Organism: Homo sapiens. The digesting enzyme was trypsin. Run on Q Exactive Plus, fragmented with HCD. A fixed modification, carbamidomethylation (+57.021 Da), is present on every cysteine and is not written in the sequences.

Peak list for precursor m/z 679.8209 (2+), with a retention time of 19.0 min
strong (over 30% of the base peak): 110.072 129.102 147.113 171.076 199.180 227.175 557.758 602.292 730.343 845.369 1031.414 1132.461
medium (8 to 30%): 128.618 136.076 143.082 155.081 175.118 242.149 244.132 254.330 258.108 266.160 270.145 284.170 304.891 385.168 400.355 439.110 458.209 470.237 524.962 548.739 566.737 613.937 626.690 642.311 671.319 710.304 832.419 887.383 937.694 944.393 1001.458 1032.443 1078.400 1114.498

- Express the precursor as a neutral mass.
  1357.627 Da [(m/z − 1.00728) × 2].

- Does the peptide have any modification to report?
  No modifications to list.

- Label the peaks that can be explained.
  147.113 is y_1, 284.170 is y_2, 470.237 is y_4, 887.383 is y_7, 944.393 is y_8, 1031.414 is y_9, 1132.461 is y_10, 566.737 is y_10(2+), 227.175 is b_2, 129.102 is y_1-H2O, 266.160 is y_2-H2O, 710.304 is y_6-NH3, 199.180 is a_2, 671.319 is parent-NH3(2+), 110.072 is imm H

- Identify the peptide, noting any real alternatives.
  LLTSGCQEGEHK (prob. 99%)

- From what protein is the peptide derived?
  2'-5'-oligoadenylate synthase 3 (OAS3, Q9Y6K5), residues 569 to 580.

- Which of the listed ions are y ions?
  y1, y2, y4, y7, y8, y9 and y10.

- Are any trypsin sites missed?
  No.